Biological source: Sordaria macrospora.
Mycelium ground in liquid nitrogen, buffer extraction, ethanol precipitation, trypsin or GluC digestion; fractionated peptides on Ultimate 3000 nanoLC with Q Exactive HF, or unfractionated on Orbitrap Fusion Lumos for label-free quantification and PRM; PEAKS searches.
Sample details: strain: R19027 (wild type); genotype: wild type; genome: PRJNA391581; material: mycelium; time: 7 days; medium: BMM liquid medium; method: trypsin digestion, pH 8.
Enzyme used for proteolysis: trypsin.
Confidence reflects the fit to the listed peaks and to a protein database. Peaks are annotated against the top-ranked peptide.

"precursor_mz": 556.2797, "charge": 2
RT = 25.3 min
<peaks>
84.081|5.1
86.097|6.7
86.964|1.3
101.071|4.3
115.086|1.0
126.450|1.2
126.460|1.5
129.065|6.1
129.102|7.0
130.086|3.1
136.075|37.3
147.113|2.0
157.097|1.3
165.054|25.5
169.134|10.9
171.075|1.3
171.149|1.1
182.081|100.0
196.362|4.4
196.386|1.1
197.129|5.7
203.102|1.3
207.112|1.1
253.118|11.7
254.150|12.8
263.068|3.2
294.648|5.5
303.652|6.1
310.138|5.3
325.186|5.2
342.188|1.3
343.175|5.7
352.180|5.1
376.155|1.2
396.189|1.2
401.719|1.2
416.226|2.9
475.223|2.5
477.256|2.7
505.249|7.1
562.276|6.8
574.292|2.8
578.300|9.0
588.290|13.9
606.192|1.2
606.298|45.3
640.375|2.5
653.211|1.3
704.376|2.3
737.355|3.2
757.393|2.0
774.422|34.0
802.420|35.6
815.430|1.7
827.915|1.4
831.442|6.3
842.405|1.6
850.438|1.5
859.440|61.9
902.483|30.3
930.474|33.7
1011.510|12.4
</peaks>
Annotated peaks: 182.081 [y1 +Y], 253.118 [y2 +A], 310.138 [y3 +G], 342.188 [b3 +RGQ], 505.249 [b4 +Y], 606.298 [b5 +T], 303.652 [b5^2+], 352.180 [b6^2+ +P], 802.420 [b7 +V], 859.440 [b8 +G], 930.474 [b9 +A], 588.290 [b5-H2O], 294.648 [b5-H2O^2+], 343.175 [b6-H2O^2+], 477.256 [a4], 578.300 [a5], 774.422 [a7], 831.442 [a8], 902.483 [a9], 129.065 [internal-GA], 129.102 [internal-VG-CO], 157.097 [internal-VG], 169.134 [internal-PV-CO], 197.129 [internal-PV], 254.150 [internal-PVG], 325.186 [internal-PVGA], 101.071 [imm(Q)], 136.075 [imm(Y)]
Candidates:
- RGQYTPVGAY 0.99
Modifications: none
Elemental formula: C50H74N14O15
Calculated monoisotopic mass: 1110.5458 Da
Precursor mass error: -0.9 ppm
Matched intensity: 82%
Backbone bonds with an ion: 7 of 9
Taxon: Sordaria macrospora
Cleavage: one end was not made by the enzyme
Order not shown by the fragments: R1-Q3